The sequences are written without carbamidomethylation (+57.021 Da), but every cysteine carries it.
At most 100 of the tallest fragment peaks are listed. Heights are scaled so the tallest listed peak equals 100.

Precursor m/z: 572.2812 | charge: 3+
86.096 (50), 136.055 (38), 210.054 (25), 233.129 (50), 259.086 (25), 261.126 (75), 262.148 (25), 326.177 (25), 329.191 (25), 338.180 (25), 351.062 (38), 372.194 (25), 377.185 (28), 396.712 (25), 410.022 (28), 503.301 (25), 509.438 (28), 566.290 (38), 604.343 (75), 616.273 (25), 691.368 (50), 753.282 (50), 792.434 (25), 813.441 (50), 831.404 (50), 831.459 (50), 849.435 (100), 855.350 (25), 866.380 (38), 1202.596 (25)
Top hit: M[Oxidation]LSFEEIGTSTLQSR
Estimated confidence: 99%
Alternatives: none found
Modifications: oxidation on M1; Chemical formula: C72H119N19O27S; Precursor error: -1.5 ppm; Protein: Molybdenum cofactor biosynthesis protein B (moaB, P0AF00); Order not fixed by the main ion series: M1-L2, S3-I7, L12-Q13, S14-R15
Matched peaks: 849.44 -> y8, 604.34 -> y5, 261.13 -> b2, 86.10 -> imm(L/I), 233.13 -> a2, 691.37 -> y6, 866.38 -> b7, 372.19 -> y3-H2O, 792.43 -> y7, 262.15 -> y2, 396.71 -> y7 2+, 503.30 -> y4, 1202.60 -> y11-H2O

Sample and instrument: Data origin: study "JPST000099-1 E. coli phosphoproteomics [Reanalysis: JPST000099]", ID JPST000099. In terms of species, the sample is from Escherichia coli. The sample: extract: phosphopeptide enrichment. The digesting enzyme was trypsin. Mass spectrometer: TripleTOF 5600.